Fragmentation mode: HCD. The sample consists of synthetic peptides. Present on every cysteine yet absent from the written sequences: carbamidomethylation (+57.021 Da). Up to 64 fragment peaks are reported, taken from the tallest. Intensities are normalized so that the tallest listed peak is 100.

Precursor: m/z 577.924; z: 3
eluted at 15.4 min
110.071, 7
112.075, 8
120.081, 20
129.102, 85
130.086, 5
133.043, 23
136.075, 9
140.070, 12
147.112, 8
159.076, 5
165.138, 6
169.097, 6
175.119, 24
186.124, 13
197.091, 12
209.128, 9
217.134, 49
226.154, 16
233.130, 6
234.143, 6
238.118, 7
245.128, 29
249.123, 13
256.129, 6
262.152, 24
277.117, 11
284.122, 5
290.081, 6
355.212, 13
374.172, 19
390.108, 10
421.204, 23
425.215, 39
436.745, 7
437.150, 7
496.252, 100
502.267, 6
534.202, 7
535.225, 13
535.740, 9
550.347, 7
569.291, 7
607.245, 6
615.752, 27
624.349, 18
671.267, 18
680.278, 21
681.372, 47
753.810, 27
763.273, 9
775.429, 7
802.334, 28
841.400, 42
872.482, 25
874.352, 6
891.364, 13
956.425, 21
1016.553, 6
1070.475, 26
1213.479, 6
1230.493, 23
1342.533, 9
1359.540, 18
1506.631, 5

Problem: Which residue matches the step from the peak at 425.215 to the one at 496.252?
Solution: Difference 71.037, in line with alanine (A) (residue mass 71.037).

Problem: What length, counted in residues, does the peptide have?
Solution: Residues: 14.

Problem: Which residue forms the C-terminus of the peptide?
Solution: That is arginine (R).

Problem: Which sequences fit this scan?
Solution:
* KPFECNDCGKAYSR (prob. 0.99)

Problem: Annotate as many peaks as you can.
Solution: immonium F 120.081 | immonium C(cam) 133.043 | immonium Y 136.075 | y1 175.119 | int(GK) 186.124 | b2-NH3 209.128 | b2 226.154 | y2-NH3 245.128 | int(FE-CO) 249.123 | y2 262.152 | int(FE) 277.117 | int(EC) 290.081 | b3-H2O 355.212 | int(PFE) 374.172 | int(CND) 390.108 | y7²⁺ 421.204 | y3 425.215 | int(FEC) 437.150 | y4 496.252 | b4 502.267 | int(PFEC) 534.202 | y13³⁺ 535.225 | y9²⁺ 535.740 | y10-NH3²⁺ 607.245 | y10²⁺ 615.752 | y5 624.349 | y11-H2O²⁺ 671.267 | y11²⁺ 680.278 | y6 681.372 | y12²⁺ 753.810 | int(PFECND) 763.273 | y13²⁺ 802.334 | y7 841.400 | b7-NH3 874.352 | b7 891.364 | y8 956.425 | y9 1070.475 | y10-NH3 1213.479 | y10 1230.493 | y11-NH3 1342.533 | y11 1359.540 | y12 1506.631